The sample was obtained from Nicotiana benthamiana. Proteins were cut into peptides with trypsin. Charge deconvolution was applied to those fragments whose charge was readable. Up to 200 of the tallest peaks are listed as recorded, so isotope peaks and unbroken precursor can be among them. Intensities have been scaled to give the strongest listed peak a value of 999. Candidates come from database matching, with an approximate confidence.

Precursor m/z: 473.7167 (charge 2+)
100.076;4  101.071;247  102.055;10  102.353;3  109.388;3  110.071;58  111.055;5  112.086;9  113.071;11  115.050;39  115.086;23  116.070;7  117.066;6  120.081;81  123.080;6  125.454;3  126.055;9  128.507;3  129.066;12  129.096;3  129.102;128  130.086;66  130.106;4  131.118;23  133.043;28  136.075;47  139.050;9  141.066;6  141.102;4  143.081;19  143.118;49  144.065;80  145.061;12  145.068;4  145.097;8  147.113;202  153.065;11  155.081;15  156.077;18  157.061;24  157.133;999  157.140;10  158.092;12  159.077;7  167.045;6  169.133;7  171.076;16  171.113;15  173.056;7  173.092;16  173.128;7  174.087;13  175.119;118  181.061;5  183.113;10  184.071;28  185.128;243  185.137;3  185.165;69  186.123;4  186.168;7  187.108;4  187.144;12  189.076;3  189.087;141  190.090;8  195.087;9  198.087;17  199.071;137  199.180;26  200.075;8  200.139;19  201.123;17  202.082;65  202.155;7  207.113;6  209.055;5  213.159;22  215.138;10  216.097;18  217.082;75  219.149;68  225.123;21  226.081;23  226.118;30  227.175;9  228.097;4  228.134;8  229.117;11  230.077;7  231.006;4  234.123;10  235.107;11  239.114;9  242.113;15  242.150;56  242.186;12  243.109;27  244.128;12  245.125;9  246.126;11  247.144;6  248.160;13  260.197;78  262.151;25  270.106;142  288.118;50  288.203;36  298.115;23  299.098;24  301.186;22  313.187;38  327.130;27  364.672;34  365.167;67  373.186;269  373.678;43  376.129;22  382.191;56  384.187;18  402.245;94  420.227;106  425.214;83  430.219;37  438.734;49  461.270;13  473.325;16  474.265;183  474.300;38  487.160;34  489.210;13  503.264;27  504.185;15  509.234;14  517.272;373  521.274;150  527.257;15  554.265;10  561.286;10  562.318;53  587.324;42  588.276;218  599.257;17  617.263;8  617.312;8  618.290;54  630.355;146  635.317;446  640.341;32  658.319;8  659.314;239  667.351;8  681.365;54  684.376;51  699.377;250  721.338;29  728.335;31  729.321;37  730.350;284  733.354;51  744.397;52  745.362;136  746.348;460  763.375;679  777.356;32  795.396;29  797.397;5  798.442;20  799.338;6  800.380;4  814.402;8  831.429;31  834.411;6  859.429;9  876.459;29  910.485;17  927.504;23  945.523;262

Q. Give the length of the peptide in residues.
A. Number of residues: 8.

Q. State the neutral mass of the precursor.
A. 945.419 Da, from (m/z − 1.00728) × 2.

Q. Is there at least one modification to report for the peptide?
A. No, none.

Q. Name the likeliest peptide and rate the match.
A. DTAAYYSR
How sure: 99%

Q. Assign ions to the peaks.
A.
- 175.119: y(1)
- 262.151: y(2)
- 425.214: y(3)
- 588.276: y(4)
- 659.314: y(5)
- 730.350: y(6)
- 217.082: b(2)
- 288.118: b(3)
- 158.092: y(1)-NH3
- 245.125: y(2)-NH3
- 199.071: b(2)-H2O
- 270.106: b(3)-H2O
- 189.087: a(2)
- 112.086: imm(R-NH3)
- 136.075: imm(Y)
- 190.090: a(2) M+1
- 200.075: b(2)-H2O M+1

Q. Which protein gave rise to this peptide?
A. Cullin-1 (LOC104229650, A0A1U7WKX4, Nicotiana sylvestris), residues 200 to 207 (not unique: other genes encoding it, 7).

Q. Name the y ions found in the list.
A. y1, y2, y3, y4, y5 and y6.